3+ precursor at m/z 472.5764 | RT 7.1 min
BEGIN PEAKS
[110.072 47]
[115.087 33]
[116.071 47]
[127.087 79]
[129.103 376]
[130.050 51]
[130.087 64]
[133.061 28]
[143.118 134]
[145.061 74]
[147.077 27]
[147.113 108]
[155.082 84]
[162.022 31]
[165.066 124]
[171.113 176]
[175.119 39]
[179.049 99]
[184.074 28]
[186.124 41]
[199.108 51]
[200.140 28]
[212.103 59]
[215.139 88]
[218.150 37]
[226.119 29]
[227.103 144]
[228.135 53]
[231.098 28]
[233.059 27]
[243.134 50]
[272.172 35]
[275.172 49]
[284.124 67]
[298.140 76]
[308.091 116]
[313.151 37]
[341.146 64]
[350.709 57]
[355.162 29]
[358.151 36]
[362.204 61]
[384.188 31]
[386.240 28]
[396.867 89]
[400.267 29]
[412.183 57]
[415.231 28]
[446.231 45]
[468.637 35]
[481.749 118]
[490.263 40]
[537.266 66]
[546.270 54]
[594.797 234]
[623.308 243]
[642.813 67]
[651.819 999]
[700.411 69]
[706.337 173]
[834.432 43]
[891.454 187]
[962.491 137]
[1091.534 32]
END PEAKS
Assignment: IGGPEAGKSEQSGAK [high, 99%]
PTMs: none
Molecular formula: C58H98N18O23
Calculated mass: 1414.7052 Da
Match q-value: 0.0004
Protein match: Heat shock protein beta-1 (Hspb1, P14602)
Protein positions: 195-209
Measured neutral mass: 1414.707 Da
Assigned peaks:
BEGIN PEAKS
[110.072 47] = unassigned
[115.087 33] = unassigned
[116.071 47] = unassigned
[127.087 79] = int(GP-CO)
[129.103 376] = y1-H2O
[130.050 51] = unassigned
[130.087 64] = y1-NH3
[133.061 28] = unassigned
[143.118 134] = a2
[145.061 74] = int(SG)
[147.077 27] = unassigned
[147.113 108] = y1
[155.082 84] = int(GP)
[162.022 31] = unassigned
[165.066 124] = unassigned
[171.113 176] = b2
[175.119 39] = unassigned
[179.049 99] = unassigned
[184.074 28] = unassigned
[186.124 41] = int(GK)
[199.108 51] = int(PE-CO)
[200.140 28] = a3
[212.103 59] = int(GGP)
[215.139 88] = unassigned
[218.150 37] = y2
[226.119 29] = unassigned
[227.103 144] = int(PE)
[228.135 53] = b3
[231.098 28] = unassigned
[233.059 27] = unassigned
[243.134 50] = unassigned
[272.172 35] = unassigned
[275.172 49] = y3
[284.124 67] = int(GPE)
[298.140 76] = int(PEA)
[308.091 116] = unassigned
[313.151 37] = unassigned
[341.146 64] = int(GGPE)
[350.709 57] = unassigned
[355.162 29] = int(GPEA)
[358.151 36] = unassigned
[362.204 61] = y4
[384.188 31] = unassigned
[386.240 28] = unassigned
[396.867 89] = y12³⁺
[400.267 29] = unassigned
[412.183 57] = unassigned
[415.231 28] = unassigned
[446.231 45] = y9²⁺
[468.637 35] = unassigned
[481.749 118] = y10²⁺
[490.263 40] = y5
[537.266 66] = y11-H2O²⁺
[546.270 54] = y11²⁺
[594.797 234] = y12²⁺
[623.308 243] = y13²⁺
[642.813 67] = y14-H2O²⁺
[651.819 999] = y14²⁺
[700.411 69] = unassigned
[706.337 173] = y7
[834.432 43] = y8
[891.454 187] = y9
[962.491 137] = y10
[1091.534 32] = y11
END PEAKS

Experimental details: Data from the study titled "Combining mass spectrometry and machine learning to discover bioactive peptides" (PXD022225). Taxonomy: Mus musculus. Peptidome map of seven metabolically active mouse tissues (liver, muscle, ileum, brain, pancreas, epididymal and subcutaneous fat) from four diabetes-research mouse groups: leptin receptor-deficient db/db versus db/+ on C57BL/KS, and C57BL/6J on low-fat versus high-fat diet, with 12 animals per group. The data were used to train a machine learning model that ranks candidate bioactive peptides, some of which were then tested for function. Protease digestion: not performed. Fragmentation | HCD.